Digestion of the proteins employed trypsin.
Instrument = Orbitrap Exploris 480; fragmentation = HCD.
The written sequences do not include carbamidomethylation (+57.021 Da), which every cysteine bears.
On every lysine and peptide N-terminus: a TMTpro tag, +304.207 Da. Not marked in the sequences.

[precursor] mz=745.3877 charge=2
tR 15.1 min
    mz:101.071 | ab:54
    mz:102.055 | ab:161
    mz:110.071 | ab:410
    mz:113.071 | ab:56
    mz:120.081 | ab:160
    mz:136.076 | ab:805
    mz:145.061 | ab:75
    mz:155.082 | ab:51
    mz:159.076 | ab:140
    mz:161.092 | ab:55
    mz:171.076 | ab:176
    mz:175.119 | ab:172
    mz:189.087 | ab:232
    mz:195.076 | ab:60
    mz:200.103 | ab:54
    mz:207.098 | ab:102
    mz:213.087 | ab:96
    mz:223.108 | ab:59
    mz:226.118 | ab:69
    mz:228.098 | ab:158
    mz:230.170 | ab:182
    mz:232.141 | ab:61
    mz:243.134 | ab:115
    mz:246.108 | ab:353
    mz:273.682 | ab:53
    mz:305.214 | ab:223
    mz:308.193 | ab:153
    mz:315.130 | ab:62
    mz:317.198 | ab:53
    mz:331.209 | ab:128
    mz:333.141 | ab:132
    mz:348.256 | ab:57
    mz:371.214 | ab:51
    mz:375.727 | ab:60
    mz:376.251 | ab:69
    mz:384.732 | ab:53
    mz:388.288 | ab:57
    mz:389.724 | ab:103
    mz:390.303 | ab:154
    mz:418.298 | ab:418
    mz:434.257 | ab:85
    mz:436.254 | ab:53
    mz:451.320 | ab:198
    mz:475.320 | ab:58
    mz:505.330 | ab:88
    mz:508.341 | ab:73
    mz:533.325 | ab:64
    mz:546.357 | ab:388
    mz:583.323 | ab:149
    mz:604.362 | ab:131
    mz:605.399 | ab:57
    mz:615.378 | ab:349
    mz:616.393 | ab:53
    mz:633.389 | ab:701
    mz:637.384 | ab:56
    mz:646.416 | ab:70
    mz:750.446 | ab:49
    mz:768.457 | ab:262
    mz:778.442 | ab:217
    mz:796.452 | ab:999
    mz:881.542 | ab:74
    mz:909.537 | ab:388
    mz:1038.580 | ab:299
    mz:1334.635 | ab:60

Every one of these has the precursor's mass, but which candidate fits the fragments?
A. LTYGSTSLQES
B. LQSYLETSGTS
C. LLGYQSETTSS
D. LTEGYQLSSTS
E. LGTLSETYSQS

B
b and y ion matches: 1 for A, 7 for B, 1 for C, 2 for D and 2 for E.

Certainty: 0.99
Ion assignments: 101.071 (immonium Q) | 102.055 (immonium E) | 136.076 (immonium Y) | 145.061 (internal-SG) | 159.076 (internal-GT) | 189.087 (y2-H2O) | 207.098 (y2) | 243.134 (internal-LE) | 246.108 (y3-H2O) | 305.214 (tag ion) | 333.141 (y4-H2O) | 390.303 (a1) | 418.298 (b1) | 546.357 (b2) | 605.399 (a3) | 615.378 (b3-H2O) | 633.389 (b3) | 768.457 (a4) | 778.442 (b4-H2O) | 796.452 (b4) | 881.542 (a5) | 909.537 (b5) | 1038.580 (b6)